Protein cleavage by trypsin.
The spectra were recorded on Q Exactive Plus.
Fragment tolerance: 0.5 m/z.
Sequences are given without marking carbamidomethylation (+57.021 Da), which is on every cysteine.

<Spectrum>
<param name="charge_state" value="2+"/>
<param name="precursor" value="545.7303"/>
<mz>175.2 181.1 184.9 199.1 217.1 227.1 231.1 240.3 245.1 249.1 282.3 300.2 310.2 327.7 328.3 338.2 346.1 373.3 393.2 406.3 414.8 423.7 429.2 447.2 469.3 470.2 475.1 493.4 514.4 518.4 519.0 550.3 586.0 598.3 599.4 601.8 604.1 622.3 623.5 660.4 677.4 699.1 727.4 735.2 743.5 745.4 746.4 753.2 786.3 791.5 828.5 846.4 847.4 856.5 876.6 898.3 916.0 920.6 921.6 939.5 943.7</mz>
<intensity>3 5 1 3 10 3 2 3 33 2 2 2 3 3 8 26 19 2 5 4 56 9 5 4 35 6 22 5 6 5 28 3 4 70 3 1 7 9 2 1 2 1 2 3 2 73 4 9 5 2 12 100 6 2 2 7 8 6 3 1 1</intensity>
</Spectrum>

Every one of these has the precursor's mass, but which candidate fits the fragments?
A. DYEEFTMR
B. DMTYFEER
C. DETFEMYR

C, sequence DETFEMYR. Series b and y, matched ions: 3 for A, 3 for B and 14 for C.

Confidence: 99%
Explained peaks:
175.2: y1
217.1: a2
227.1: b2-H2O
245.1: b2
338.2: y2
346.1: b3
373.3: y5(2+)
414.8: y6-H2O(2+)
423.7: y6(2+)
469.3: y3
470.2: y3 M+1
475.1: b4-H2O
493.4: b4
598.3: y4
599.4: y4 M+1
622.3: b5
727.4: y5-H2O
735.2: b6-H2O
745.4: y5
746.4: y5 M+1
753.2: b6
828.5: y6-H2O
846.4: y6
847.4: y6 M+1
898.3: b7-H2O